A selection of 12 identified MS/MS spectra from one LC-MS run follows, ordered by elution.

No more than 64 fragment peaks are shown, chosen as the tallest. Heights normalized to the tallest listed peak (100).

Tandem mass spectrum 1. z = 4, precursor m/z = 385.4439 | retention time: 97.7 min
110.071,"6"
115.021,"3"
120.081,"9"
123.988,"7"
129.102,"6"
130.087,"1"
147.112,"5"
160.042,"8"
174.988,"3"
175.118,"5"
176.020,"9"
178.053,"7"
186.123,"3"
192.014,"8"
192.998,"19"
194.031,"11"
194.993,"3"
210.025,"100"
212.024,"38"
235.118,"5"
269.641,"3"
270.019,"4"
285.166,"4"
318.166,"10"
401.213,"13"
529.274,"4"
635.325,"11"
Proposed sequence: DGRVTIMMPHPER
Estimated confidence: good, 90%
Mass error: -1.9 ppm
Backbone bonds with an ion: 5 of 12
Protein: Phosphoribosylformylglycinamidine synthase (purL, Q88P16)
Neutral mass: 1537.746 Da
Assigned peaks:
mz,ion
110.071,Imm-H
175.118,y1
269.641,y4++
318.166,y5++
401.213,y3
529.274,b5
635.325,y5

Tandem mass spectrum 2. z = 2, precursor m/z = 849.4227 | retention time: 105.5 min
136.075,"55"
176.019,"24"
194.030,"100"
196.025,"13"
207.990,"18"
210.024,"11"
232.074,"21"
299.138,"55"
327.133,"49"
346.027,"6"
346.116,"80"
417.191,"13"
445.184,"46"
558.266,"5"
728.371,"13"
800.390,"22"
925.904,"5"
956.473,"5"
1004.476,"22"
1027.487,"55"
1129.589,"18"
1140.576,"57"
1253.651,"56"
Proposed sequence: C(+57.02)ANVLIANNPHAFEK
Estimated confidence: firm, 99%
Mass error: -2.8 ppm
Backbone bonds with an ion: 6 of 14
Protein: ATP-dependent DNA helicase Rep (rep, Q88CB7)
Neutral mass: 1696.831 Da
Assigned peaks:
mz,ion
232.074,b2
346.116,b3
417.191,a4
445.184,b4
558.266,b5
728.371,y6
1027.487,y9
1140.576,y10
1253.651,y11

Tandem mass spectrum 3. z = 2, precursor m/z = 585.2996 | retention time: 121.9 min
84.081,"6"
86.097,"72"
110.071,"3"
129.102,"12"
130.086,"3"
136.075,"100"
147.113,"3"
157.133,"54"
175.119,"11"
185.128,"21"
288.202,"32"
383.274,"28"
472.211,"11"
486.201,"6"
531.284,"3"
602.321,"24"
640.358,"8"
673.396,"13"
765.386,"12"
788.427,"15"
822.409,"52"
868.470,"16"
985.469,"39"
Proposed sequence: ALYGYAQDLR
Estimated confidence: firm, 99%
Mass error: -2.6 ppm
Backbone bonds with an ion: 7 of 9
Protein: Metal-dependent hydrolase (ygjP, Q88D69)
Neutral mass: 1168.585 Da
Assigned peaks:
mz,ion
86.097,Imm-L/I
136.075,Imm-Y
157.133,a2
175.119,y1
185.128,b2
288.202,y2
531.284,y4
602.321,y5
765.386,y6
822.409,y7
985.469,y8

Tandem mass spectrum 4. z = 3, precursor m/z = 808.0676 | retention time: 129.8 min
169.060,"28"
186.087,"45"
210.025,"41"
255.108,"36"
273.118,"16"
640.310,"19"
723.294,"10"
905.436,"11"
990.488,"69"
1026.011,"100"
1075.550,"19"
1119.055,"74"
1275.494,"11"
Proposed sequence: GQSVAGLSERNEYEWNLDKVK
Estimated confidence: good, 90%
Mass error: -4.7 ppm
Backbone bonds with an ion: 5 of 20
Protein: Thiamine triphosphatase (ygiF, Q88CJ4)
Neutral mass: 2421.181 Da
Assigned peaks:
mz,ion
169.060,b2-NH3
186.087,b2
255.108,b3-H2O
273.118,b3
905.436,y14++
990.488,y16++
1026.011,y17++
1075.550,y18++
1119.055,y19++

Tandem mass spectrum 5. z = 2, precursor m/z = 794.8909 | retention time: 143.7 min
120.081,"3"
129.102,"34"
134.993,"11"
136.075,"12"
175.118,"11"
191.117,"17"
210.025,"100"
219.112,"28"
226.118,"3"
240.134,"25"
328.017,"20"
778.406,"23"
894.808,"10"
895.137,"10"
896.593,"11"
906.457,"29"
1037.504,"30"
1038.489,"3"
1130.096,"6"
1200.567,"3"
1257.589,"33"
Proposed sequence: AFIGYMQSTGSSALR
Estimated confidence: firm, 99%
Mass error: -2.7 ppm
Backbone bonds with an ion: 7 of 14
Protein: Zeta toxin domain-containing protein (PP_2343, Q88KE7)
Neutral mass: 1587.767 Da
Assigned peaks:
mz,ion
120.081,Imm-F
136.075,Imm-Y
175.118,y1
191.117,a2
219.112,b2
778.406,y8
906.457,y9
1037.504,y10
1200.567,y11
1257.589,y12

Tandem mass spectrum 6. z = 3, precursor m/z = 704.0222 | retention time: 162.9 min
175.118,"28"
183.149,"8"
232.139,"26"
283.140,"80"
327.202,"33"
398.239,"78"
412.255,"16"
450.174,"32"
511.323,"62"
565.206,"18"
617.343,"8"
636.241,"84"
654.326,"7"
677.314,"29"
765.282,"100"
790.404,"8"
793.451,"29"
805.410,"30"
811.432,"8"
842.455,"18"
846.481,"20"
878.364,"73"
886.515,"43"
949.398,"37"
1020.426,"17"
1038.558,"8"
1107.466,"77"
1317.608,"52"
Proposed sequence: VVQALPGQPLSAALEADC(+57.02)DR
Estimated confidence: firm, 99%
Mass error: -3.6 ppm
Backbone bonds with an ion: 13 of 19
Protein: ATP phosphoribosyltransferase regulatory subunit (hisZ, Q88DD7)
Neutral mass: 2109.045 Da
Assigned peaks:
mz,ion
175.118,y1
283.140,internal PGQ
327.202,b3
398.239,b4
412.255,internal VQAL
450.174,y3
511.323,b5
565.206,y4
636.241,y5
765.282,y6
793.451,b8
878.364,y7
949.398,y8
1020.426,y9
1107.466,y10
1317.608,y12

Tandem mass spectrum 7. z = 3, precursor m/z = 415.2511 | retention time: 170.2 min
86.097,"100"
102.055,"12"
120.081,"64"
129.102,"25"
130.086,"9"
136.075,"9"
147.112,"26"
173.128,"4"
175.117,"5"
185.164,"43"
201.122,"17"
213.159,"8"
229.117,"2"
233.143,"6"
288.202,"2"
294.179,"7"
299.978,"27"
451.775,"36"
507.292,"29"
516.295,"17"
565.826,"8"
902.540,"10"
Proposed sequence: LVEPLRELFK
Estimated confidence: firm, 99%
Mass error: -1.7 ppm
Backbone bonds with an ion: 5 of 9
Protein: GMP synthase [glutamine-hydrolyzing] (guaA, Q88P21)
Neutral mass: 1242.731 Da
Assigned peaks:
mz,ion
86.097,Imm-L/I
102.055,Imm-E
120.081,Imm-F
129.102,y1-H2O
130.086,y1-NH3
147.112,y1
185.164,a2
201.122,internal VE-CO
213.159,b2
229.117,internal VE
294.179,y2
451.775,y7++
507.292,y8-H2O++
516.295,y8++
565.826,y9++
902.540,y7

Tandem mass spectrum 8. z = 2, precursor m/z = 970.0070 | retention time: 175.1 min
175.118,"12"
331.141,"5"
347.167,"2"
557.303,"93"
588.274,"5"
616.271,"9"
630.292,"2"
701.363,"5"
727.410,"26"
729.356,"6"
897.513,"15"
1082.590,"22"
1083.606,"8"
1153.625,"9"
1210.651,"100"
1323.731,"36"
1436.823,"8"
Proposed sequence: VGEGC(+57.02)LIGANAGIGIPLGDR
Estimated confidence: firm, 99%
Mass error: +0.1 ppm
Backbone bonds with an ion: 10 of 19
Protein: 2,3,4,5-tetrahydropyridine-2,6-dicarboxylate N-succinyltransferase (dapD, Q88MP1)
Neutral mass: 1937.999 Da
Assigned peaks:
mz,ion
175.118,y1
331.141,internal GC(+57.02)L
347.167,y3
557.303,y5
588.274,a6
616.271,b6
701.363,a7
727.410,y7
729.356,b7
897.513,y9
1082.590,y11
1153.625,y12
1210.651,y13
1323.731,y14
1436.823,y15

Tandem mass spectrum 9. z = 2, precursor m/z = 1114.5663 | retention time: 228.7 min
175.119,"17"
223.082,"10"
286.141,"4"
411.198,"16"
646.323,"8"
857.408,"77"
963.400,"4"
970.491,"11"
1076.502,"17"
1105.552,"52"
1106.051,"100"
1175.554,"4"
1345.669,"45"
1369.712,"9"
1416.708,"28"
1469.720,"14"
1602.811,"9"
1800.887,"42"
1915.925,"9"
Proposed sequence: QGKNPTWAGLVLAMDELNDR
Estimated confidence: good, 90%
Mass error: +5.6 ppm
Backbone bonds with an ion: 8 of 19
Protein: oligopeptidase A (prlC, Q88RN3)
Neutral mass: 2227.118 Da
Assigned peaks:
mz,ion
175.119,y1
411.198,b4-NH3
646.323,y5
1076.502,y9
1105.552,prec-H2O++
1106.051,prec-NH3++
1175.554,y10
1345.669,y12
1416.708,y13
1602.811,y14
1800.887,y16

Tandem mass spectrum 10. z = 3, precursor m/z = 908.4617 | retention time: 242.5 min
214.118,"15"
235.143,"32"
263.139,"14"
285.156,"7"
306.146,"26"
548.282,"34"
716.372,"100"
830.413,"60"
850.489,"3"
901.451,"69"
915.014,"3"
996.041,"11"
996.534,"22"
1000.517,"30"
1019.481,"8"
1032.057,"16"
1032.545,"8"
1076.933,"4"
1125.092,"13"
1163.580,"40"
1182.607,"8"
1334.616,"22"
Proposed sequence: AAYLSDAQQASLDLLYVANPAPFER
Estimated confidence: good, 90%
Mass error: +1.1 ppm
Backbone bonds with an ion: 9 of 24
Protein: Universal stress protein family (PP_2648, Q88JK1)
Neutral mass: 2722.363 Da
Assigned peaks:
mz,ion
235.143,internal YV-CO
263.139,internal YV
285.156,internal VAN
306.146,b3
548.282,y4
716.372,y6
830.413,y7
901.451,y8
1000.517,y9
1019.481,b10
1163.580,y10
1334.616,b13

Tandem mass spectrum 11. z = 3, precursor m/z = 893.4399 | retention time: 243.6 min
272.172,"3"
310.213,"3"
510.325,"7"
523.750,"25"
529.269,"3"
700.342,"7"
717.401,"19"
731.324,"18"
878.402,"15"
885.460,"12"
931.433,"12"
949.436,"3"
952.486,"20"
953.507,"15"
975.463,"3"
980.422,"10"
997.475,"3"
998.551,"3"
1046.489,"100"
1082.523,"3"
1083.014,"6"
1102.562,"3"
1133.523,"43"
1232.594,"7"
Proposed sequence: LSPLVSFTEQVSGSLSPAFSDEGAPR
Estimated confidence: good, 90%
Mass error: -9.6 ppm
Backbone bonds with an ion: 9 of 25
Protein: Metalloprotease TldD/E C-terminal domain-containing protein (PP_4950, Q88D77)
Neutral mass: 2677.298 Da
Assigned peaks:
mz,ion
272.172,y2
310.213,internal PLV
510.325,b5
523.750,y10++
529.269,y5
731.324,y7
878.402,y8
931.433,y9-H2O
949.436,y9
1046.489,y10
1102.562,b10
1133.523,y11

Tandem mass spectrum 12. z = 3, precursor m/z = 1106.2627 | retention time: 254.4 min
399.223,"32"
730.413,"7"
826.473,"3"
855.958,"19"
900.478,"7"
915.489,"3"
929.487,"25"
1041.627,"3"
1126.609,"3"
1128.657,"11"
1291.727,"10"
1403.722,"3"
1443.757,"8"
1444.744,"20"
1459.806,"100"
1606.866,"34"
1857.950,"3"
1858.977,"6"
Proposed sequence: IVDAIKADGKDPSGPFVFPAYSAVELIAQGIK
Estimated confidence: good, 90%
Mass error: -2.8 ppm
Backbone bonds with an ion: 8 of 31
Protein: Branched-chain amino acids ABC transporter-periplasmic leucine binding subunit (livK, Q88NR4)
Neutral mass: 3315.766 Da
Assigned peaks:
mz,ion
399.223,b4
730.413,y14++
826.473,b8
855.958,b17++
929.487,b18++
1041.627,y10
1126.609,b11
1128.657,y11
1291.727,y12
1459.806,y14
1606.866,y15
1857.950,b18

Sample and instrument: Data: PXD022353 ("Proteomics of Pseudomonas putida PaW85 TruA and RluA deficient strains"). In terms of species, the sample is from Pseudomonas putida KT2440. Sample conditions: strain: PaW85 (KT2440 isogenic); material: whole cells; genotype: rluA deletion; medium: M9 glucose + casamino acids; time: mid-log phase. Proteins were digested with trypsin. The mass spectrometer was LTQ Orbitrap XL.